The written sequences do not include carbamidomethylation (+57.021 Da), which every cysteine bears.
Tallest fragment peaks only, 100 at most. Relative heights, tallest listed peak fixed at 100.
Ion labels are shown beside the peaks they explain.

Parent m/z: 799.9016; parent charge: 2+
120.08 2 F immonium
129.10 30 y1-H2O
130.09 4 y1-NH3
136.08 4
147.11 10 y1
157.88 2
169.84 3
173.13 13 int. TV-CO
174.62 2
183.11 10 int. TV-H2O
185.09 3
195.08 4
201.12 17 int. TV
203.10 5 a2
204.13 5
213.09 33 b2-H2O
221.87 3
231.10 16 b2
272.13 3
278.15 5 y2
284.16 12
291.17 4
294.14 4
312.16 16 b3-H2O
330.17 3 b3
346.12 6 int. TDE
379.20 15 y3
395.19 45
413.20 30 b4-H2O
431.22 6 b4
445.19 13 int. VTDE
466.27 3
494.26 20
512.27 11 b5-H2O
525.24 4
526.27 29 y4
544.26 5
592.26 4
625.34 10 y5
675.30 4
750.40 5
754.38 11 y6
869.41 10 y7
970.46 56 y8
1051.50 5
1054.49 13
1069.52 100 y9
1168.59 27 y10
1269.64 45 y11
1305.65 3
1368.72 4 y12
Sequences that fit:
* ETVTVVTDEVFTMK | 99%
PTMs: none | Molecular formula: C70H115N15O25S | Calculated mass: 1597.7909 Da | Precursor mass error: -1.4 ppm | Matched intensity: 77% | Backbone bonds with an ion: 12 of 13 | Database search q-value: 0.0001

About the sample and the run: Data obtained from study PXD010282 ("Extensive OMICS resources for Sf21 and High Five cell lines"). Organisms in this study: Spodoptera frugiperda and Trichoplusia ni. Sample details: strain: High Five; material: cells; extract: tryptic peptides, high pH reversed-phase prefractionated; method: MaxQuant Andromeda peak list, HCD FTMS. The proteins were cleaved with trypsin. Multiply charged fragments may be listed at their singly charged m/z, since the data were charge-deconvoluted.